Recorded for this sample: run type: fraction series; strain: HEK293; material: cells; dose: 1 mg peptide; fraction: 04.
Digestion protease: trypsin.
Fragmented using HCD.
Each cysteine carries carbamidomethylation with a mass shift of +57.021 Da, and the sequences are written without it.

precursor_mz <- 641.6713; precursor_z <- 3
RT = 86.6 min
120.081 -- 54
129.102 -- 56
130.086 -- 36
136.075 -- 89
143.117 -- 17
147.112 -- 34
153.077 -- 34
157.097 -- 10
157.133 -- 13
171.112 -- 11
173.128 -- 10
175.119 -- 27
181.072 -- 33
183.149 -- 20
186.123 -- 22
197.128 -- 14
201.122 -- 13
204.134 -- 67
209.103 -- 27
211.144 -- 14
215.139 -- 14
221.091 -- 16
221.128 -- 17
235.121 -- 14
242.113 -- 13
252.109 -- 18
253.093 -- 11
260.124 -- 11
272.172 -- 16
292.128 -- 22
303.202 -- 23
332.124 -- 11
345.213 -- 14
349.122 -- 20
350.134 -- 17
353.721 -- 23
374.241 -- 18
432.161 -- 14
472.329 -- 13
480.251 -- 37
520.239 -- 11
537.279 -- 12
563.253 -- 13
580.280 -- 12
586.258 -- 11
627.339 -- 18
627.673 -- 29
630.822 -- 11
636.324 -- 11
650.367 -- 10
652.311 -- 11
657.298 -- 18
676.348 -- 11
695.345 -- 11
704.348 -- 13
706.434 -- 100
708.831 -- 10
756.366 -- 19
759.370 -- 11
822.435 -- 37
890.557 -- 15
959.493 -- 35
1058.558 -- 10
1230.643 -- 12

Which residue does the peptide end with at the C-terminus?
K, that is, lysine.

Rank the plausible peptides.
1. (+43.01)-HANTLITAVHDSFVAVGK - confident, 99%

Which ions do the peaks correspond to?
147.112	y1
204.134	y2
303.202	y3
374.241	y4
822.435	y8
959.493	y9
480.251	y9(2+)
1058.558	y10
1230.643	y12
181.072	b1
252.109	b2
580.280	b5
129.102	y1-H2O
130.086	y1-NH3
186.123	y2-H2O
349.122	b3-NH3
563.253	b5-NH3
153.077	a1
332.124	int. DSF-H2O
350.134	int. DSF
120.081	immonium F

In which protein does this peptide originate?
Telomere-associated protein RIF1 (RIF1, Q5UIP0), residues 474 to 491.

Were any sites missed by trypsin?
The peptide contains none.